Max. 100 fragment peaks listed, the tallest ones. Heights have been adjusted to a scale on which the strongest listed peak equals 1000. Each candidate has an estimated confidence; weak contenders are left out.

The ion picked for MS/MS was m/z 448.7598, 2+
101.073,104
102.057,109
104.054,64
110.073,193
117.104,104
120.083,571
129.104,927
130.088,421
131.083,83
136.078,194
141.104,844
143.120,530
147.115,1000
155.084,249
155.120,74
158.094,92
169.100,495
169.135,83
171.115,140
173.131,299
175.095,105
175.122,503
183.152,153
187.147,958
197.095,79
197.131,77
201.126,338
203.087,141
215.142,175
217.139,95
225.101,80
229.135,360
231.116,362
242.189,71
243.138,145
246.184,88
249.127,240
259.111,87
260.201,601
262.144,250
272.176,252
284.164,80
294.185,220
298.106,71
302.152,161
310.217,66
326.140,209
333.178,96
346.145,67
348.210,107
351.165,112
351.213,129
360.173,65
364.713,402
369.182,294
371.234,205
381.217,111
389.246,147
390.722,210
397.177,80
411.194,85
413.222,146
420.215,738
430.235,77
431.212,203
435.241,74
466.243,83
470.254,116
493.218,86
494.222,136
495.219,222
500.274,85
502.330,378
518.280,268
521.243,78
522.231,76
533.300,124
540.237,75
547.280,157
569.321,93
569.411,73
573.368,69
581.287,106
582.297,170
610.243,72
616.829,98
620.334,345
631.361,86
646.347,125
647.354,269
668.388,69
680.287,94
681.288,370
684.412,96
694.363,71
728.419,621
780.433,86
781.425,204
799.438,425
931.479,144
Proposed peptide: PAPIHSFK (99%)
Calculated monoisotopic mass: 895.4916 Da
Precursor mass error: +15.0 ppm
Backbone bonds with an ion: 6 of 7
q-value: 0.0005
Observed mass: 895.505 Da
Cleavage: one end was not made by the enzyme
Order not shown by the fragments: P1-A2
Ions assigned: 147.115 (y1); 294.185 (y2); 381.217 (y3); 518.280 (y4); 631.361 (y5); 728.419 (y6); 364.713 (y6++); 169.100 (b2); 129.104 (y1-H2O); 130.088 (y1-NH3); 141.104 (a2); 348.210 (int PIH); 435.241 (int PIHS); 110.073 (Imm-H); 120.083 (Imm-F)

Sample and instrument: Protease: trypsin. Spectra from Q Exactive HF-X, fragmentation method HCD.